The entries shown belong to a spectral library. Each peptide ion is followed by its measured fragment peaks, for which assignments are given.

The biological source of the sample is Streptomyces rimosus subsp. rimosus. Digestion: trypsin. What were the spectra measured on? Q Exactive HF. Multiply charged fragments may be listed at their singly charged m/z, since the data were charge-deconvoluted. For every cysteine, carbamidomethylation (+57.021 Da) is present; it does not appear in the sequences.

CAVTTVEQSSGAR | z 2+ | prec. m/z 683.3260
1366.67: 17; 1364.70: 98
1348.67: 10; 1134.57: 37 y(11)
1100.58: 41; 1083.56: 6
1035.51: 100 y(10); 986.54: 18
934.46: 45 y(9); 872.50: 11
833.41: 32 y(8); 801.46: 14
734.35: 41 y(7); 687.42: 8
665.31: 26; 619.33: 11
605.30: 12 y(6); 588.35: 13
477.25: 7 y(5); 475.26: 13
456.20: 8; 381.15: 5
365.19: 10; 363.14: 8
331.14: 51 b(3); 303.15: 8 y(6)^2
289.16: 9; 267.11: 25
249.10: 23; 232.08: 78 b(2)
221.10: 11; 204.08: 51 a(2)
201.12: 6 int VT; 191.09: 12
175.12: 11 y(1); 147.11: 10
141.07: 16; 133.04: 10 a(1)
129.10: 9; 110.07: 21
Estimated confidence: high

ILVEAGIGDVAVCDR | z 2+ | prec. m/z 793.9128
1466.71: 10; 1360.66: 21 y(13)
1353.62: 100; 1261.59: 32 y(12)
1256.56: 7; 1185.53: 11
1158.60: 10; 1132.54: 38 y(11)
1084.48: 22; 1061.51: 55 y(10)
1004.48: 15 y(9); 947.42: 23
891.40: 67 y(8); 876.39: 11
834.38: 10 y(7); 747.34: 10
719.35: 25 y(6); 620.28: 16 y(5)
549.25: 6 y(4); 490.24: 10
450.18: 8 y(3); 431.18: 9
413.24: 7 int LVEA; 361.20: 12
342.20: 6 int LVE; 326.24: 8 b(3)
318.11: 9; 316.15: 10
300.16: 7 int VEA; 267.12: 10
229.12: 12 int VE; 227.18: 45 b(2)
214.16: 11; 201.12: 11 int VE-CO
199.18: 26 a(2); 187.07: 20
175.12: 20 y(1); 159.08: 10
136.08: 17; 110.07: 11
Estimated confidence: high